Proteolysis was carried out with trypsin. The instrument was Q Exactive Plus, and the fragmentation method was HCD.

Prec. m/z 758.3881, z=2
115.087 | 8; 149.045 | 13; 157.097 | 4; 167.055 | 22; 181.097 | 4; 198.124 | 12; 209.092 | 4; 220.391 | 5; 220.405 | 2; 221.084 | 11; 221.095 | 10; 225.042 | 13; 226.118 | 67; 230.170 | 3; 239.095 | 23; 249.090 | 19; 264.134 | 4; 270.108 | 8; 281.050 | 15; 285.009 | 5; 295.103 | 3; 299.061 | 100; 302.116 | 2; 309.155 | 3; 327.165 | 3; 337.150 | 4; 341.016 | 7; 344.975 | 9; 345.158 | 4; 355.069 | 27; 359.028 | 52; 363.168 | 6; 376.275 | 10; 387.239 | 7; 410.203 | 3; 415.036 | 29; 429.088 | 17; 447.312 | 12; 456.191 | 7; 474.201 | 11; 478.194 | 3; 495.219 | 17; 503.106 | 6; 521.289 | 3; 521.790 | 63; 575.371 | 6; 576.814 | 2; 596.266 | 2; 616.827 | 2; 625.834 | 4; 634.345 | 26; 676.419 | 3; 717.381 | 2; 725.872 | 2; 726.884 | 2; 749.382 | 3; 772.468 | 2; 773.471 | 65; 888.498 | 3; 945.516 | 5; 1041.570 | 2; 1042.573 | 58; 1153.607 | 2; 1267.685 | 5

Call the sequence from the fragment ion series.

The precursor's neutral mass is 1514.762 Da, given m/z 758.3881 and charge 2+.

y ladder (C-terminus first), start = water + proton (19.018):
y1 376.275: +357.257 = K(+229.16)
y2 447.312: +71.037 = A
y3 575.371: +128.059 = Q
y4 676.419: +101.048 = T
y5 773.471: +97.052 = P
y6 888.498: +115.027 = D
y7 945.516: +57.018 = G
y8 1042.573: +97.057 = P
y10 1267.685: +225.112 = a gap consistent with P + Q
Interval from the last y ion to the full peptide (MH+): 248.08 = a gap consistent with M(+15.99) + T

b series, reading in from the N-terminus, initial value a proton (1.007):
b2 249.090: +248.083 = a gap consistent with M(+15.99) + T
b4 474.201: +225.111 = a gap consistent with P + Q

That gives <gap 248.083><gap 225.111>PGDPTQAK[+229.1629]; these steps do not settle the rest.

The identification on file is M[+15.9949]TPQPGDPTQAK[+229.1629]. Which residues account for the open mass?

M[+15.9949]T accounts for the 248.083 gap (calc. 248.083).
PQ accounts for the 225.111 gap (calc. 225.111).
Peptide mass: 1514.760 Da (calculated).

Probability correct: 99%
Annotation:
mz,ion
221.095,a2+
230.170,whole tag
249.090,b2+
270.108,PGD internal
309.155,TPQ-H2O internal
327.165,TPQ internal
376.275,y1+
410.203,b4-CH4SO+
447.312,y2+
456.191,b4-H2O+
474.201,b4+
495.219,PQPGD internal
521.790,y8++
575.371,y3+
576.814,y9-H2O++
596.266,PGDPTQ internal
625.834,y10-NH3++
634.345,y10++
676.419,y4+
749.382,prec-H2O++
773.471,y5+
888.498,y6+
945.516,y7+
1042.573,y8+
1153.607,y9-NH3+
1267.685,y10+